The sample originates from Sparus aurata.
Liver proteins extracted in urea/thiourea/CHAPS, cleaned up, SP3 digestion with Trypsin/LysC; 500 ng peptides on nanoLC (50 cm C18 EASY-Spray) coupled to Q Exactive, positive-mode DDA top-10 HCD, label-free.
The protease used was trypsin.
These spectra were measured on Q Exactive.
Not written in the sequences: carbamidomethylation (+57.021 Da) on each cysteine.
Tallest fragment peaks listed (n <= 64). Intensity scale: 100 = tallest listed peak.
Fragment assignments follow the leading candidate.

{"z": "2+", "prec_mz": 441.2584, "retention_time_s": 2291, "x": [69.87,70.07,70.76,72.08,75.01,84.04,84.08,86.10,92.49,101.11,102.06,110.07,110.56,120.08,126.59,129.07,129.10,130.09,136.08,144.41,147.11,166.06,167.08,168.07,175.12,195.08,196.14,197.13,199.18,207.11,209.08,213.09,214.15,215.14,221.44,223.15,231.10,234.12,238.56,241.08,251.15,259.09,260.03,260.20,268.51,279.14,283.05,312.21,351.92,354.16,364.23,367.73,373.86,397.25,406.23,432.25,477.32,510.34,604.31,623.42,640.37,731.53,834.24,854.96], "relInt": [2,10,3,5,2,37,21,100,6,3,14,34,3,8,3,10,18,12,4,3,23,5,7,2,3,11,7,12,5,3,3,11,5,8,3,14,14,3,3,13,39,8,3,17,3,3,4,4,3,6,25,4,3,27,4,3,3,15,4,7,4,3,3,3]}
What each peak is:
- 147.11: y1
- 260.20: y2
- 397.25: y3
- 510.34: y4
- 623.42: y5
- 312.21: y5^2+
- 259.09: b2
- 129.10: y1-H2O
- 130.09: y1-NH3
- 367.73: y6-H2O^2+
- 241.08: b2-H2O
- 354.16: b3-H2O
- 604.31: b5-H2O
- 102.06: a1
- 231.10: a2
- 432.25: precursor-H2O^2+
- 223.15: internal IH-CO
- 251.15: internal IH
- 364.23: internal LIH
- 477.32: internal LIHL
- 84.04: imm(E-H2O)
- 84.08: imm(K-NH3)
- 86.10: imm(L/I)
- 101.11: imm(K)
- 110.07: imm(H)
Assignment: EELIHLK
ID confidence: good
Also possible: none in contention
Modified residues: none; Formula: C40H68N10O12; Precursor mass error: +0.5 ppm; Bond coverage: 5 of 6; Observed mass: 880.502 Da; Order not fixed by the main ion series: none